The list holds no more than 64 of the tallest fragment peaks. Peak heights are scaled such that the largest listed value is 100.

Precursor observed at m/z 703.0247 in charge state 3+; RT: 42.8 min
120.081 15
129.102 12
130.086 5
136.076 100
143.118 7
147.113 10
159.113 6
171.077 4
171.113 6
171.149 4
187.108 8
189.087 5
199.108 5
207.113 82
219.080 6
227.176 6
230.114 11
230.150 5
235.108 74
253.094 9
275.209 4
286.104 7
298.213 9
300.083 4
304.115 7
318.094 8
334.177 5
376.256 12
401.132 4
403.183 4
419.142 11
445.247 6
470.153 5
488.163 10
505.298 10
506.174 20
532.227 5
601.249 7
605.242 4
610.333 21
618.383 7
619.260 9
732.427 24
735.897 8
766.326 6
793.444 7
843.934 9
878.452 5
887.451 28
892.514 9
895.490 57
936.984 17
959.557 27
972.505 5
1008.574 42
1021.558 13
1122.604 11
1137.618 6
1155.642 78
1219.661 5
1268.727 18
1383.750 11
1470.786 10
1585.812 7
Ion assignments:
120.081 → immonium F
129.102 → y1-18
130.086 → y1-17
136.076 → immonium Y
143.118 → int AV-28
147.113 → y1
171.077 → int ST-18
171.113 → int AV
189.087 → int ST
207.113 → a2
230.150 → int TK
235.108 → b2
275.209 → y2
286.104 → int STD-18
300.083 → int DSD-18
304.115 → int STD
318.094 → int DSD
334.177 → b3
376.256 → y3
403.183 → int VSTD
419.142 → int TDSD
505.298 → y4
618.383 → y5
732.427 → y6
735.897 → y12^2
843.934 → y14^2
887.451 → y15^2
895.490 → y7
936.984 → y16^2
972.505 → y17^2
1008.574 → y8
1155.642 → y9
1268.727 → y10
1383.750 → y11
1470.786 → y12
1585.812 → y13
Rank 1: YAVSTDSDIFLYNLETKK 99%
Mods: none
Elemental formula: C96H147N21O32
Precursor error: +0.1 ppm
Matched intensity: 74%
Bonds covered: 17 of 17
Precursor neutral mass: 2106.052 Da
Another precursor seems to contribute: VSPTEVDVIFTAK (2+, m/z 703.38): b2 187.108, y7 793.444, y8 892.514, y9 1021.558, y10 1122.604, y11 1219.661

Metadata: Species of origin: Prevotella intermedia ATCC 25611 = DSM 20706. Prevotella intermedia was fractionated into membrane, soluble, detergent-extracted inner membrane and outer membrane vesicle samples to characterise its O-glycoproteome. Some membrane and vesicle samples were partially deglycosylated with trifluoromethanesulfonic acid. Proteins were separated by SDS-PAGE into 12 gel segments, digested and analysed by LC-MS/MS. Sample conditions: strain: ATCC 25611. Cleaved with trypsin. Data acquired on Orbitrap Fusion Lumos.